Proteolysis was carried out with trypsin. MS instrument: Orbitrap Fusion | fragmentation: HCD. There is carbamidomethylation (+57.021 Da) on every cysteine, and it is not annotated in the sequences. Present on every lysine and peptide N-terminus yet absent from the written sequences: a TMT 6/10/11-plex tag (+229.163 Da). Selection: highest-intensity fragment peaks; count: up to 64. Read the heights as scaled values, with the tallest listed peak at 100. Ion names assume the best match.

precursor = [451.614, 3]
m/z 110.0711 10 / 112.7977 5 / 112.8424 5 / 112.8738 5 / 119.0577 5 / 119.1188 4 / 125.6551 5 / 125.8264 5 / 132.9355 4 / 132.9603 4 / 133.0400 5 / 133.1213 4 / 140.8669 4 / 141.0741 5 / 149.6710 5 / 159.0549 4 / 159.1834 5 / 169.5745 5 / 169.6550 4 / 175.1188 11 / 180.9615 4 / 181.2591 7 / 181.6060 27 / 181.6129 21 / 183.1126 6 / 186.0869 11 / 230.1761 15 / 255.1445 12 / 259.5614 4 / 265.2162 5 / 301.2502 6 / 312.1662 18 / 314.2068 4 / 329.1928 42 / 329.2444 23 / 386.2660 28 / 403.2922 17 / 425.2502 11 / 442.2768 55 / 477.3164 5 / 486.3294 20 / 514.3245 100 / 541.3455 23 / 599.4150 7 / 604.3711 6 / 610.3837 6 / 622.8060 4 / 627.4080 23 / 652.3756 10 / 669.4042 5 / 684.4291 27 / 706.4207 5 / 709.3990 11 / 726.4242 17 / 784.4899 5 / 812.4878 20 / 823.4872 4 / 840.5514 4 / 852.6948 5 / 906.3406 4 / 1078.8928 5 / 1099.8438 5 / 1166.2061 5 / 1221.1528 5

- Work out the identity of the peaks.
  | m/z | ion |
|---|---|
| 175.1188 | y1 +R |
| 329.1928 | y3 +GP |
| 442.2768 | y4 +L |
| 541.3455 | y5 +V |
| 669.4042 | y6 +Q |
| 726.4242 | y7 +G |
| 329.2444 | b1 +V |
| 386.2660 | b2 +G |
| 514.3245 | b3 +Q |
| 627.4080 | b4 +L |
| 684.4291 | b5 +G |
| 812.4878 | b6 +Q |
| 255.1445 | y2-NH3 |
| 312.1662 | y3-NH3 |
| 425.2502 | y4-NH3 |
| 652.3756 | y6-NH3 |
| 709.3990 | y7-NH3 |
| 610.3837 | b4-NH3 |
| 486.3294 | a3 |
| 784.4899 | a6 |
| 186.0869 | internal GQ |

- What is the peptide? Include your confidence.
  VGQLGQVLGPR
Certainty: 99%

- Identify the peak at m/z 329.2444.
  m/z 329.2444, ion b1, the first residue (V), charge 1+.

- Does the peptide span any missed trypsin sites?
  None were missed.

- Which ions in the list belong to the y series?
  y1, y3, y4, y5, y6 and y7.